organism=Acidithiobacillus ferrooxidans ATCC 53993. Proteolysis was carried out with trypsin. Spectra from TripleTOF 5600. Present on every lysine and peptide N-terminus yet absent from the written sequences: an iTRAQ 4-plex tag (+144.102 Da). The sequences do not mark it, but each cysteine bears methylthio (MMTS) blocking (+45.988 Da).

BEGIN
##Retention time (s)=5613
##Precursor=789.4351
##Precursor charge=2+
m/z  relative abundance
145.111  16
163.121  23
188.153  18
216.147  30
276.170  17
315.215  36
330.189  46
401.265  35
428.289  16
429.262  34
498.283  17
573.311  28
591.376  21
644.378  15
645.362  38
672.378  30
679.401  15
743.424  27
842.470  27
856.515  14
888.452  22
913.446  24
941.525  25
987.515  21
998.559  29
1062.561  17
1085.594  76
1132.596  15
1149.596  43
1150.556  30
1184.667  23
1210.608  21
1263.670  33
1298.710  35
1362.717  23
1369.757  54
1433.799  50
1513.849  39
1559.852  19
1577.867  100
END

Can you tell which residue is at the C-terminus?
R, that is, arginine.

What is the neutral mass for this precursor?
A neutral mass of 1576.856 Da follows from (m/z − 1.00728) × 2.

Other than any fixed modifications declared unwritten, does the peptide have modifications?
Yes, this peptide carries oxidation on M10.

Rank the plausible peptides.
ANVSGVALGM(+15.99)IETR (prob. 0.99)

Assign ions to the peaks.
ion	m/z
y11-CH4SO+	1085.594
b2+	330.189
y11+	1149.596
y13-CH4SO+	1298.710
a3+	401.265
b3+	429.262
b6+	672.378
b1+	216.147
y10-CH4SO+	998.559
b5+	573.311
y8-CH4SO+	842.470
b7+	743.424
y13+	1362.717
y12-CH4SO+	1184.667
y8-H2O+	888.452
y9-H2O+	987.515
a1+	188.153
b4-H2O+	498.283
y10+	1062.561
y2+	276.170
cleaved tag	145.111
b8+	856.515

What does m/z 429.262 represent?
m/z 429.262: b3+, the first 3 residues (ANV), charge 1+.

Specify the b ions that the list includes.
b1, b2, b3, b5, b6, b7 and b8.